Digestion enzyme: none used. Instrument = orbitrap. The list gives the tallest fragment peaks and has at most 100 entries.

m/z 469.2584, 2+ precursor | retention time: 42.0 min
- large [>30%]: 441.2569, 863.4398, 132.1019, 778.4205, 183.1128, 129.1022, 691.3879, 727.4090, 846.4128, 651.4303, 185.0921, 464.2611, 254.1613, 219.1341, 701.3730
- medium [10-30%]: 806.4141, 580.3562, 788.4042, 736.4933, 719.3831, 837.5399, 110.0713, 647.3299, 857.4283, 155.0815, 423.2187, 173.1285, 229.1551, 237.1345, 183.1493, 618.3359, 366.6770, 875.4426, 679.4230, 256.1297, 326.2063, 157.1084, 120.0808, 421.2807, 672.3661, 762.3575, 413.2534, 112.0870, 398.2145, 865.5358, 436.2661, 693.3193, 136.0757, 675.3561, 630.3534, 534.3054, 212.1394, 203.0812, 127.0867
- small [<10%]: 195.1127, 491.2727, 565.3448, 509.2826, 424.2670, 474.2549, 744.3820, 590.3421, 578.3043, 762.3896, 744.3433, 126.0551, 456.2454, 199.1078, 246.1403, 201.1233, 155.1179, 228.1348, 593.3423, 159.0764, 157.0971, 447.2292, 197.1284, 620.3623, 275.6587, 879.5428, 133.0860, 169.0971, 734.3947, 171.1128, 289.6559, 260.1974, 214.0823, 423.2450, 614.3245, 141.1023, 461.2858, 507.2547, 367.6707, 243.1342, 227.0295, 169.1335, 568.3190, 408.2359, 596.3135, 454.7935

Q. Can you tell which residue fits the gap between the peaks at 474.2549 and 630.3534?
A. The peaks are 156.0985 apart, matching arginine (R) with residue mass 156.1011.

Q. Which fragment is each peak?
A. [(132.10, "y1"), (219.13, "y2"), (474.25, "y5"), (630.35, "y6"), (727.41, "y7"), (464.26, "b4"), (618.34, "b6"), (719.38, "b7"), (806.41, "b8"), (201.12, "y2-H2O"), (456.25, "y5-H2O"), (701.37, "b7-H2O"), (788.40, "b8-H2O"), (183.11, "a2"), (436.27, "a4"), (590.34, "a6"), (691.39, "a7"), (778.42, "a8"), (256.13, "internal-PGT"), (408.24, "internal-PRPG"), (509.28, "internal-PRPGT"), (596.31, "internal-PRPGTS"), (112.09, "imm R-NH3")]

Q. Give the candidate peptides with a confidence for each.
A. [-17.0265]-QVPRPGTSL (99%)

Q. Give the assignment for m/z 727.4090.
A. The ion y7 gives the peak at m/z 727.4090; it corresponds to the last 7 residues (PRPGTSL), charge 1+.

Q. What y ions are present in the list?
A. y1, y2, y5, y6 and y7.

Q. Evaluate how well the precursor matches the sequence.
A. theoretical_mz=469.2587; error=-0.7 ppm.

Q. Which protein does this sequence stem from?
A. Tetratricopeptide repeat protein 8 (TTC8, Q8TAM2), residues 86 to 94.